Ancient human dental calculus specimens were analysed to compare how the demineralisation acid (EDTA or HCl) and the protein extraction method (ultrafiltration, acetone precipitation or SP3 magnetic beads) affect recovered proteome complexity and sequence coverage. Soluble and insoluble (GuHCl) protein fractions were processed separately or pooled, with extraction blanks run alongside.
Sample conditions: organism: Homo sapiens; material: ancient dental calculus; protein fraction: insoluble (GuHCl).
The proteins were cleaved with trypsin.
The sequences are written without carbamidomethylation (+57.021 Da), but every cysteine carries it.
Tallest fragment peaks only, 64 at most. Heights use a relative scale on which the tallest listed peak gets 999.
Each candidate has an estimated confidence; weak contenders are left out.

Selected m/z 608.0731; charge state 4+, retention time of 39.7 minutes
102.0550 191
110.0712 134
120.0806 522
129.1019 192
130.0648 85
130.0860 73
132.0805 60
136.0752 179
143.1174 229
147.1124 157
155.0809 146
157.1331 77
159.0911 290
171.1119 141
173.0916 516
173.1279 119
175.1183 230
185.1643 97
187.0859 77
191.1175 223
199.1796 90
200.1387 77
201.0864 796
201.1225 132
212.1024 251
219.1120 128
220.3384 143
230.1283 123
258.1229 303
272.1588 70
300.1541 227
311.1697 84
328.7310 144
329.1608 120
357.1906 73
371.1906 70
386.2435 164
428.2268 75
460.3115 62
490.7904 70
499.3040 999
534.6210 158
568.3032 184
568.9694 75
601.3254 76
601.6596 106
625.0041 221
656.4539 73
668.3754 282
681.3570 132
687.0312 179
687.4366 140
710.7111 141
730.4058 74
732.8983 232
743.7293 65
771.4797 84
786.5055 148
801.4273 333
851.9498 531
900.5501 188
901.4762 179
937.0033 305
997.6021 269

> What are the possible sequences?
AEVAWAVTHEGAAHLDDVLLRR, high, 99%

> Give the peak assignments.
y1 175.1183
y5 656.4539
y5^2 328.7310
y6 771.4797
y6^2 386.2435
y12^2 668.3754
y13^2 732.8983
y14^2 801.4273
y14^3 534.6210
y15^2 851.9498
y15^3 568.3032
y16^2 901.4762
y16^3 601.3254
y17^2 937.0033
y17^3 625.0041
y18^3 687.0312
y19^3 710.7111
y20^3 743.7293
b2 201.0864
b3 300.1541
b4 371.1906
a2 173.0916
a3 272.1588
int(VA-CO) 143.1174
int(VA) 171.1119
int(VT-CO) 173.1279
int(VT) 201.1225
int(AW-CO) 230.1283
int(AW) 258.1229
int(AWA) 329.1608
int(VAW) 357.1906
int(VAWA) 428.2268
Imm-E 102.0550
Imm-H 110.0712
Imm-W 159.0911
y16^3 iso1 601.6596

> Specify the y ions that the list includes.
y1, y5, y6, y12, y13, y14, y15, y16, y17, y18, y19 and y20.

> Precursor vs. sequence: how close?
The expected m/z is 608.0726, making the error +0.9 ppm.